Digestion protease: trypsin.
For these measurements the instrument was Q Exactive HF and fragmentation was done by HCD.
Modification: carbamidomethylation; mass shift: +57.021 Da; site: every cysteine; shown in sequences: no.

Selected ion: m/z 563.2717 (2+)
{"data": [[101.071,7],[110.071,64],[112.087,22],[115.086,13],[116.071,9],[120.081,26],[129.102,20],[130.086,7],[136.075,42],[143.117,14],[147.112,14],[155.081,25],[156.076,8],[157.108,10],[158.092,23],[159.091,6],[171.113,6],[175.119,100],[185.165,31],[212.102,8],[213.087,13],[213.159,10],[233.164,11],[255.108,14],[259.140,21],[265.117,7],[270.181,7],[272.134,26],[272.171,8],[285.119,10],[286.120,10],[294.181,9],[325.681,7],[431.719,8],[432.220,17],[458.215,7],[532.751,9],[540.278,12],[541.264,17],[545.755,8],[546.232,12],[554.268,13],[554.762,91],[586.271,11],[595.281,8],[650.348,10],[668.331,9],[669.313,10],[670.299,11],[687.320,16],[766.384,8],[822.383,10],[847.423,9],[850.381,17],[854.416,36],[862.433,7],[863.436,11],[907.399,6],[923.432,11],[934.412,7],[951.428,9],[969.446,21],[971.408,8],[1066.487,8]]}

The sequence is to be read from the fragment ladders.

Precursor neutral mass is 1124.529 Da (m/z 563.2717, charge state 2+).

From the C-terminus, the y series, with water plus one proton (19.018) as its origin:
y1 175.119: +156.101 = R
y? 540.278: +365.159 = a gap that this step does not resolve
y? 668.331: +128.053 = Q
y? 854.416: +186.085 = W
y? 969.446: +115.030 = D
Subtracting the last y ion from MH+: 156.09 = R

b series, read from the N-terminus, starting from a proton (1.007):
b2 272.134: +271.127 = possibly D + R
b3 458.215: +186.081 = W
b4 586.271: +128.056 = Q
b5 687.320: +101.049 = T
b6 850.381: +163.061 = Y
b7 951.428: +101.047 = T
Delta mass, final b ion to full peptide (MH+ minus water): 156.10 = R

Peptide match RDWQTYTR; calc. mass 1124.536 Da.

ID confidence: 0.90
Fragment ions: {"175.119": "y1", "540.278": "y4", "668.331": "y5", "854.416": "y6", "969.446": "y7", "272.134": "b2", "458.215": "b3", "586.271": "b4", "687.320": "b5", "850.381": "b6", "951.428": "b7", "157.108": "y1-H2O", "158.092": "y1-NH3", "259.140": "y2-NH3", "255.108": "b2-NH3", "669.313": "b5-H2O", "670.299": "b5-NH3", "934.412": "b7-NH3", "822.383": "a6", "923.432": "a7", "554.268": "parent-H2O²⁺", "554.762": "parent-NH3²⁺", "265.117": "internal TY", "101.071": "immonium Q", "112.087": "immonium R-NH3", "136.075": "immonium Y", "159.091": "immonium W"}